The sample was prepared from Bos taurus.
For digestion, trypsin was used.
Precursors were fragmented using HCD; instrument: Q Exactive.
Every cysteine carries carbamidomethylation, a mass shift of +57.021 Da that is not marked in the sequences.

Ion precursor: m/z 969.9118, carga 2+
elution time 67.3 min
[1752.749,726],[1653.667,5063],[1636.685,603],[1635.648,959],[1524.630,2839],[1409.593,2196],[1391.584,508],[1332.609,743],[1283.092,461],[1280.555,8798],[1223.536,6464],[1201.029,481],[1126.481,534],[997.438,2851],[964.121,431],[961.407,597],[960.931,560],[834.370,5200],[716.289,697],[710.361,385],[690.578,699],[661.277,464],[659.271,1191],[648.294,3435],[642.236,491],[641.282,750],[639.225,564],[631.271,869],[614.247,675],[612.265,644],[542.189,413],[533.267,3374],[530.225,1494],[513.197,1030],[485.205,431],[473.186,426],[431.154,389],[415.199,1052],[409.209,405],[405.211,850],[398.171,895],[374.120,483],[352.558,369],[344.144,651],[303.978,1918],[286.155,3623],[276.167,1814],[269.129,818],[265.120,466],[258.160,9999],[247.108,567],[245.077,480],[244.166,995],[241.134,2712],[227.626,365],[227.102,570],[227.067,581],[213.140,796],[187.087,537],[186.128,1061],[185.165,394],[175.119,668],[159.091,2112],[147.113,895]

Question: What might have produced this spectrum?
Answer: WVEDEGPEYWDQETR (confident)

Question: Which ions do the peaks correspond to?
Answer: y(1) at 175.119; y(2) at 276.167; y(3) at 405.211; y(4) at 533.267; y(5) at 648.294; y(6) at 834.370; y(7) at 997.438; y(8) at 1126.481; y(9) at 1223.536; y(9)^2 at 612.265; y(10) at 1280.555; y(11) at 1409.593; y(12) at 1524.630; y(13) at 1653.667; y(14) at 1752.749; b(2) at 286.155; b(3) at 415.199; b(4) at 530.225; b(5) at 659.271; b(6) at 716.289; y(5)-NH3 at 631.271; y(11)-H2O at 1391.584; y(13)-H2O at 1635.648; a(2) at 258.160; prec-NH3^2 at 961.407; internal ED-H2O at 227.067; internal PE at 227.102; internal ED at 245.077; internal VED at 344.144; internal EDE at 374.120; internal VEDE at 473.186; imm(W) at 159.091

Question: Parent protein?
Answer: BOLA-NC1 protein (BOLA-NC1, Q2TBT0), residues 72 to 86; it is shared, with other genes numbering 5.

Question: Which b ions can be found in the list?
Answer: b2, b3, b4, b5 and b6.

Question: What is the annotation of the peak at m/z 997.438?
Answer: That's y(7) at m/z 997.438, in other words the last 7 residues (YWDQETR), charge 1+.